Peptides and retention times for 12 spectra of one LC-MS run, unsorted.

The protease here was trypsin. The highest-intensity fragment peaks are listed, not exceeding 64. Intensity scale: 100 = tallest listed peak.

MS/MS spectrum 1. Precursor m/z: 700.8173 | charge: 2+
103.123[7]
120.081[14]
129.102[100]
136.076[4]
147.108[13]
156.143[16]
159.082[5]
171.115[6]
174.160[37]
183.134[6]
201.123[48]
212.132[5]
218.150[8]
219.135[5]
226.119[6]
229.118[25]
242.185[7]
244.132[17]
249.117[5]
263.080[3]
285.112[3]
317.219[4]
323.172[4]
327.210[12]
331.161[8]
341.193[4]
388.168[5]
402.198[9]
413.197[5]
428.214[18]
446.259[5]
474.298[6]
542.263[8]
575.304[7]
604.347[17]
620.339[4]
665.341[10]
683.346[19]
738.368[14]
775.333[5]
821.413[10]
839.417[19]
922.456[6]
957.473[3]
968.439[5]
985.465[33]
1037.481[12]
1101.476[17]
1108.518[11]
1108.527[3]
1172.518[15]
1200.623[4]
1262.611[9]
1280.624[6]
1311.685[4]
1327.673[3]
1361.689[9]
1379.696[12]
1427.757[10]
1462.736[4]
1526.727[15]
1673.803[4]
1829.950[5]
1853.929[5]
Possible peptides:
* DLADM(+15.99)TYEEVAK	almost certain, 99%
Peak identities:
y2 218.150
y3 317.219
y4 446.259
y5 575.304
y6 738.368
y7 839.417
y9 1101.476
y10 1172.518
b2 229.118
y1-H2O 129.102
y8-CH4SO 922.456
y8-H2O 968.439
y9-CH4SO 1037.481
y10-CH4SO 1108.518
a2 201.123
imm(Y) 136.076
Recorded at 27.9 min

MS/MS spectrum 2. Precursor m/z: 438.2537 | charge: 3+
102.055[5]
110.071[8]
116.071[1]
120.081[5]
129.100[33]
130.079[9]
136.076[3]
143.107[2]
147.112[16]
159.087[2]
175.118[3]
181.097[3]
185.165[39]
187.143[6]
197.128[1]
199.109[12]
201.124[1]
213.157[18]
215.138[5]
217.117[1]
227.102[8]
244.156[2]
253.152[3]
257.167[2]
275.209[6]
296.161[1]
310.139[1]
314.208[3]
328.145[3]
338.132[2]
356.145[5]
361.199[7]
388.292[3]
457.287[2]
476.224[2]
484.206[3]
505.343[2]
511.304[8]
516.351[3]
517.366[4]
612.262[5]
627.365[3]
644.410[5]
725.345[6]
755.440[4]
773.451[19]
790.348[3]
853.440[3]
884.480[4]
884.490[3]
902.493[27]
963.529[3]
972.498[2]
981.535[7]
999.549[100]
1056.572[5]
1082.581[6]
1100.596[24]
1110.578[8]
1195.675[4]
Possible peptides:
* VLTPEEQQLKK	almost certain, 99%
Peak identities:
y1 147.112
y2 275.209
y3 388.292
y4 516.351
y5 644.410
y6 773.451
y7 902.493
y8 999.549
y9 1100.596
b2 213.157
b3 314.208
y6-H2O 755.440
y7-H2O 884.480
y8-H2O 981.535
y9-H2O 1082.581
y10-H2O 1195.675
a2 185.165
int TP-H2O 181.097
int LT-CO 187.143
int LT-H2O 197.128
int TP 199.109
int LT 215.138
int PE 227.102
int PEE-H2O 338.132
int PEE 356.145
int PEEQ 484.206
int PEEQQ 612.262
int PEEQQL 725.345
imm(E) 102.055
Recorded at 6.7 min

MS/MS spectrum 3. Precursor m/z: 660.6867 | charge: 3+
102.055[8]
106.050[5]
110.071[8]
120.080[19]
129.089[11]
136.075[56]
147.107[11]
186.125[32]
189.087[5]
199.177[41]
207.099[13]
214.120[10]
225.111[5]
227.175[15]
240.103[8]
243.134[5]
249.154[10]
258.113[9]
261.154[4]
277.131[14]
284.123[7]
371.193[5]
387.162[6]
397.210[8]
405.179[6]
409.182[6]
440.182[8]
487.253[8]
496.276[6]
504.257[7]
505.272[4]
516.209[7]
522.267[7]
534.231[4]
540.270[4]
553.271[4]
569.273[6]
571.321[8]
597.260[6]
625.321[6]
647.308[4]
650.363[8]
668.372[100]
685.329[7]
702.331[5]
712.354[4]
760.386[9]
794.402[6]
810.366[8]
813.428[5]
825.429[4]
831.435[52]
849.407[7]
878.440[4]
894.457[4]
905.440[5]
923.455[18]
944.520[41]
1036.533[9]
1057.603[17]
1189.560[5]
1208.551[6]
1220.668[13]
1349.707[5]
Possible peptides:
* LLEQFEYILYPSHSIK	almost certain, 99%
Peak identities:
y5 571.321
y6 668.372
y7 831.435
y8 944.520
y9 1057.603
y10 1220.668
y11 1349.707
b2 227.175
b6 760.386
b7 923.455
b8 1036.533
y6-H2O 650.363
y7-H2O 813.428
b7-H2O 905.440
int LE 243.134
int LEQ 371.193
int EQF 405.179
int PSHS 409.182
int FEY 440.182
int PSHSI 522.267
imm(E) 102.055
imm(H) 110.071
imm(F) 120.080
imm(Y) 136.075
Recorded at 60.6 min

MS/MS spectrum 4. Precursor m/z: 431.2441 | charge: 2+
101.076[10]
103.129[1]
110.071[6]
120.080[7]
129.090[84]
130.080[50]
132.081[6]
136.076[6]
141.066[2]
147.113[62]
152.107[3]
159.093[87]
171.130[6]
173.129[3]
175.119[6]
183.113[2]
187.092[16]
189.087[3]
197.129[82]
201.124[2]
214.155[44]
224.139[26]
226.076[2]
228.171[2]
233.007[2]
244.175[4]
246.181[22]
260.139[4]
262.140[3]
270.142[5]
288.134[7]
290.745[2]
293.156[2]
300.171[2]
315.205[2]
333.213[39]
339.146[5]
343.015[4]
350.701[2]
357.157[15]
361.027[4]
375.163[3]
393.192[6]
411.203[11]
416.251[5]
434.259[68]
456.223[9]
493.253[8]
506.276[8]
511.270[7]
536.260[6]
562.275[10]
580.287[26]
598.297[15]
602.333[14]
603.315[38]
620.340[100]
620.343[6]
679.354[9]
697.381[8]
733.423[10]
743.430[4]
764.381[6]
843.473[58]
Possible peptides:
* QIWTSVK	almost certain, 99%
Peak identities:
y1 147.113
y2 246.181
y3 333.213
y4 434.259
y5 620.340
y6 733.423
y2-H2O 228.171
y3-H2O 315.205
y4-H2O 416.251
y5-H2O 602.333
y5-NH3 603.315
b2-H2O 224.139
b3-NH3 411.203
b4-H2O 511.270
b5-H2O 598.297
a2 214.155
int TS 189.087
int WT-CO 260.139
int WT 288.134
int IW 300.171
int WTS-H2O 357.157
int WTS 375.163
imm(W) 159.093
Recorded at 14.2 min

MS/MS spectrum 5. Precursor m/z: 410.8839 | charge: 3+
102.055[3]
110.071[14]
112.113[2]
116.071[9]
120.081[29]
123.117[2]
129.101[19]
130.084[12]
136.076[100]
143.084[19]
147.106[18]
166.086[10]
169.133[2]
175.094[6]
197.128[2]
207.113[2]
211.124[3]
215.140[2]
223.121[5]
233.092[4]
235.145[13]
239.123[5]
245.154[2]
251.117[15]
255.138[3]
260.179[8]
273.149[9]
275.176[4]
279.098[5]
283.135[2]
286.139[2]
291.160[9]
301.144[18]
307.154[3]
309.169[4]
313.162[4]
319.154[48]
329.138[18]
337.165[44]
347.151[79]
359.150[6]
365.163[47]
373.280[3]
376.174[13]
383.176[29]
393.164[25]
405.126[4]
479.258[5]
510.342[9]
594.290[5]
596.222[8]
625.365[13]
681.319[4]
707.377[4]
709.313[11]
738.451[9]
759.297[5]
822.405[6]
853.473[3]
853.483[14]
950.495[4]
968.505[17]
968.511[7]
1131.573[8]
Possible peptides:
* VYDDLDHLLK	almost certain, 99%
Peak identities:
y3 373.280
y4 510.342
y5 625.365
y6 738.451
y7 853.473
y8 968.505
y9 1131.573
y1-H2O 129.101
y8-H2O 950.495
a2 235.145
int LDHL 479.258
imm(H) 110.071
imm(Y) 136.076
Recorded at 36.7 min

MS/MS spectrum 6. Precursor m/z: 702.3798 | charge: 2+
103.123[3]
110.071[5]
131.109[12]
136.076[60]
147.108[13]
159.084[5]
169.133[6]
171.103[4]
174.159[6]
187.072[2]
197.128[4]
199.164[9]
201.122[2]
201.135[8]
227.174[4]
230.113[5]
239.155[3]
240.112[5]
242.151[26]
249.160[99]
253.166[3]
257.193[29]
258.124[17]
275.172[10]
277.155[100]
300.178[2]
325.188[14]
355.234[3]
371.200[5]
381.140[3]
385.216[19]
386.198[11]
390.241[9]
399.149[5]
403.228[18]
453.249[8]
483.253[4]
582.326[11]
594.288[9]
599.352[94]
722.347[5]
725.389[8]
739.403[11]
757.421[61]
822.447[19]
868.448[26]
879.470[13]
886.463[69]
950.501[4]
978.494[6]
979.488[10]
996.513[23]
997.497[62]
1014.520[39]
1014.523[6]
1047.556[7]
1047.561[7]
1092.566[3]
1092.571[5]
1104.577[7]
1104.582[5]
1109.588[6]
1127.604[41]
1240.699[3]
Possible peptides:
* YLIQEGTPVQQK	almost certain, 99%
Peak identities:
y2 275.172
y3 403.228
y5 599.352
y7 757.421
y8 886.463
y9 1014.520
y10 1127.604
y11 1240.699
b2 277.155
b3 390.241
y3-H2O 385.216
y5-NH3 582.326
y7-H2O 739.403
y8-H2O 868.448
y9-H2O 996.513
y9-NH3 997.497
y10-H2O 1109.588
a2 249.160
int PV-CO 169.133
int EG 187.072
int PV 197.128
int LI 227.174
int IQ 242.151
int PVQ 325.188
int LIQ 355.234
int PVQQ 453.249
imm(Y) 136.076
Recorded at 16.4 min

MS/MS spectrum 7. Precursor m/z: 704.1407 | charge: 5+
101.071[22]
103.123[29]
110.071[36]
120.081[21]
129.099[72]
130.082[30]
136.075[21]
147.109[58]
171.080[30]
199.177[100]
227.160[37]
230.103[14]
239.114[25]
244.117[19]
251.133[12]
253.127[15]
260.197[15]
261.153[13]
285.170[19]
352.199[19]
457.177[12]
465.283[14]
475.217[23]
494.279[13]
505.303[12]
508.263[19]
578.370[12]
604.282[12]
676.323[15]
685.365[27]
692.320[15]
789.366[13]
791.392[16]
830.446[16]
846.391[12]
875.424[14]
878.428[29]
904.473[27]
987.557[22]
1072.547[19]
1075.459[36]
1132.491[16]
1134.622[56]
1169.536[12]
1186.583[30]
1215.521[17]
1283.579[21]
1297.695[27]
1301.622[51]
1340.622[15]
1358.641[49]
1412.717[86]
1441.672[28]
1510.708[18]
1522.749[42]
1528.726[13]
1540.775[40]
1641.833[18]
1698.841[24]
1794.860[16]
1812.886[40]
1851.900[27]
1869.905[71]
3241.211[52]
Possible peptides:
* LITHIHDGQGNDGTSTGGGGTQDYFQRPTSGTLK	almost certain, 99%
Peak identities:
y2 260.197
y5 505.303
y7²⁺ 352.199
y9 987.557
y9²⁺ 494.279
y10 1134.622
y11 1297.695
y12 1412.717
y13 1540.775
y14 1641.833
y15 1698.841
y16²⁺ 878.428
y17 1812.886
y18 1869.905
b4 465.283
b5 578.370
b7 830.446
b9²⁺ 508.263
b10 1072.547
b11 1186.583
b12 1301.622
b13 1358.641
y13-H2O 1522.749
y17-H2O 1794.860
y18-H2O 1851.900
b13-H2O 1340.622
b14-H2O 1441.672
b15-H2O 1528.726
a2 199.177
int TH 239.114
imm(Q) 101.071
imm(H) 110.071
imm(F) 120.081
imm(Y) 136.075
Recorded at 15.4 min

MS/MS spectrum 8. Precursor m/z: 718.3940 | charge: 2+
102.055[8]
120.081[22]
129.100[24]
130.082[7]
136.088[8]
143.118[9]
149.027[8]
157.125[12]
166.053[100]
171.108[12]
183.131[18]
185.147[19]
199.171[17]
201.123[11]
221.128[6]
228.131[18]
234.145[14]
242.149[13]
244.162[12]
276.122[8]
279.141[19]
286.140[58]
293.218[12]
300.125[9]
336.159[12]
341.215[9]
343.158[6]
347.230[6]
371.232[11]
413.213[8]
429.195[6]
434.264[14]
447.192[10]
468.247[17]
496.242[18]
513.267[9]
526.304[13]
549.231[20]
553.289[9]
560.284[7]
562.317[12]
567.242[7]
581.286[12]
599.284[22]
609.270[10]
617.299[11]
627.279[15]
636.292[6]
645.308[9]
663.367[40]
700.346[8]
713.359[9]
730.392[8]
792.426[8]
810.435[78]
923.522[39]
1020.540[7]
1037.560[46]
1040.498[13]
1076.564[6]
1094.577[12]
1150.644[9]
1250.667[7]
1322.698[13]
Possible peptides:
* LGDLNLFTQSLSK	almost certain, 99%
Peak identities:
y2 234.145
y3 347.230
y4 434.264
y5 562.317
y6 663.367
y7 810.435
y8 923.522
y9 1037.560
y10 1150.644
y12 1322.698
b3 286.140
b5 513.267
y7-H2O 792.426
y9-NH3 1020.540
b5-NH3 496.242
a2 143.118
imm(F) 120.081
Recorded at 54.6 min

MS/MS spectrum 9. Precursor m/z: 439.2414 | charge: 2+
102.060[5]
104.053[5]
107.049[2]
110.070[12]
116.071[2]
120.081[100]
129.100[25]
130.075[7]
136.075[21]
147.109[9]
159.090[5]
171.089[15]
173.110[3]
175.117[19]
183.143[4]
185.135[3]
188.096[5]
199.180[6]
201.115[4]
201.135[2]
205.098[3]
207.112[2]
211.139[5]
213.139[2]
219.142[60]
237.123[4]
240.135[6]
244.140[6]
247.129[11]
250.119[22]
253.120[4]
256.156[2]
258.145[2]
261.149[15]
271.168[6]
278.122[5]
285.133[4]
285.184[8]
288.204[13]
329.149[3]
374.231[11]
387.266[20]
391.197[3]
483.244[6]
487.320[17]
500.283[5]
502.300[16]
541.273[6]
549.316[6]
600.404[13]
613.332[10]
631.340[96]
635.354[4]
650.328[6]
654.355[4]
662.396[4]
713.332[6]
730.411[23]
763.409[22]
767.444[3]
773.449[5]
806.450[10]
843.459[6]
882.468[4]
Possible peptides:
* FVEDVLR	almost certain, 99%
Peak identities:
y1 175.117
y2 288.204
y3 387.266
y4 502.300
y5 631.340
y6 730.411
y5-H2O 613.332
imm(F) 120.081
Likely interfering peptide: LGNFDLIHQEK/3 at m/z 438.57, with y4 541.273, y5 654.355, y6 767.444, y7 882.468
Recorded at 24.3 min

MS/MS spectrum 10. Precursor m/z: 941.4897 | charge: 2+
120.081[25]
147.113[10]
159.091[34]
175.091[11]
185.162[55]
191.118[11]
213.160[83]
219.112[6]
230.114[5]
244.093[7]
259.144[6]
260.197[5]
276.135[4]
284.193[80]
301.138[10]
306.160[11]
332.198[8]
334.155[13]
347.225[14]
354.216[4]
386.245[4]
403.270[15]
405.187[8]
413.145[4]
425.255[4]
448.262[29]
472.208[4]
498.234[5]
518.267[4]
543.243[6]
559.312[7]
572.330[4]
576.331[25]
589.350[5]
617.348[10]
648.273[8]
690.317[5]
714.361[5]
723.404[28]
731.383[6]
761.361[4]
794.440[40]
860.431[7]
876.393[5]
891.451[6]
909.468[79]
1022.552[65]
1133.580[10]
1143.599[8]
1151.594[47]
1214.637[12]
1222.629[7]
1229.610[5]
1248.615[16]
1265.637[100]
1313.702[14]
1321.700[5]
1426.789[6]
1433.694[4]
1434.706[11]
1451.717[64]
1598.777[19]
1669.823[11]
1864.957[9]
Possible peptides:
* VLAFWNEIDAFQTSLK	almost certain, 99%
Peak identities:
y1 147.113
y2 260.197
y3 347.225
y5 576.331
y6 723.404
y7 794.440
y8 909.468
y9 1022.552
y10 1151.594
y11 1265.637
y12 1451.717
y13 1598.777
y14 1669.823
b2 213.160
b5 617.348
b6 731.383
b7 860.431
b12 1434.706
y5-NH3 559.312
y8-H2O 891.451
y10-H2O 1133.580
y11-NH3 1248.615
y12-H2O 1433.694
b6-NH3 714.361
a2 185.162
a5 589.350
int AF-CO 191.118
int AF 219.112
int QT 230.114
int NE 244.093
int FQ 276.135
int FW-CO 306.160
int LAF 332.198
int FW 334.155
imm(F) 120.081
imm(W) 159.091
Recorded at 81.5 min

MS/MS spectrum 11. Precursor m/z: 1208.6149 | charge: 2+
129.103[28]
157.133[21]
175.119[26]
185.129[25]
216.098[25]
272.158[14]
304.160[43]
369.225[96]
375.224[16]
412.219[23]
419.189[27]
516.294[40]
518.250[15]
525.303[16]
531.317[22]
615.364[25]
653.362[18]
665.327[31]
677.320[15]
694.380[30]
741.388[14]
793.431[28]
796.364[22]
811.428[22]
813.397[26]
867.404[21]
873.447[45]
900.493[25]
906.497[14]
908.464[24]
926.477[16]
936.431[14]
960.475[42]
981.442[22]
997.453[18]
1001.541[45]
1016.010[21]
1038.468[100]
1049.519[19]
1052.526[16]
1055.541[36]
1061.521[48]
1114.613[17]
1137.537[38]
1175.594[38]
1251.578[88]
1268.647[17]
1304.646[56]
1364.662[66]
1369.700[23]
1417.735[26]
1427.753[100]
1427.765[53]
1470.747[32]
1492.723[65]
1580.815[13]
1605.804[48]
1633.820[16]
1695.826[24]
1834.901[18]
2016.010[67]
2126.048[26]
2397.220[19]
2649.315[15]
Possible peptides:
* ALSQPSNLLQLNVGNAMFVDER	almost certain, 99%
Peak identities:
y1 175.119
y2 304.160
y3 419.189
y4 518.250
y5 665.327
y6 796.364
y7 867.404
y8 981.442
y9 1038.468
y10 1137.537
y11 1251.578
y12 1364.662
y13 1492.723
y14 1605.804
y17²⁺ 960.475
b2 185.129
b3 272.158
b8 811.428
y16-NH3²⁺ 908.464
b8-H2O 793.431
b9-H2O 906.497
a2 157.133
int PSNL 412.219
int PSNLL 525.303
int PSNLLQ 653.362
Recorded at 65.2 min

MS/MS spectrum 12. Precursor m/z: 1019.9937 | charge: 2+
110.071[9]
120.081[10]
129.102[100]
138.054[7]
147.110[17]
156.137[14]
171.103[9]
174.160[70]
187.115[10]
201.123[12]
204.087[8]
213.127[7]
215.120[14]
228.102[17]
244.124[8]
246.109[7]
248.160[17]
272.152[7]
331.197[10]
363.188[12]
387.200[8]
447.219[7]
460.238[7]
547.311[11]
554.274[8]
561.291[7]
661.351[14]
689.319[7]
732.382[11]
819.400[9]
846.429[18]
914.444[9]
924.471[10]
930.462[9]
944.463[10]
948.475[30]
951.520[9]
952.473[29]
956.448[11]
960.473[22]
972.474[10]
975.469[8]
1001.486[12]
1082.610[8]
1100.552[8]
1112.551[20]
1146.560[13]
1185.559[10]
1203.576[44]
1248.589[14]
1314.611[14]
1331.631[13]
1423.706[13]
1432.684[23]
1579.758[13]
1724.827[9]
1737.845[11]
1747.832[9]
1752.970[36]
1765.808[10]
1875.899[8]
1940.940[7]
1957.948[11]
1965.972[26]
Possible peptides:
* STGLTFTQGWNNANALDTK	almost certain, 99%
Peak identities:
y1 147.110
y2 248.160
y3 363.188
y5 547.311
y6 661.351
y7 732.382
y8 846.429
y9 960.473
y10 1146.560
y11 1203.576
y12 1331.631
y13 1432.684
y14 1579.758
b3 246.109
b5 460.238
y1-H2O 129.102
y11-H2O 1185.559
y12-NH3 1314.611
b3-H2O 228.102
b8-NH3 819.400
imm(F) 120.081
Recorded at 44.8 min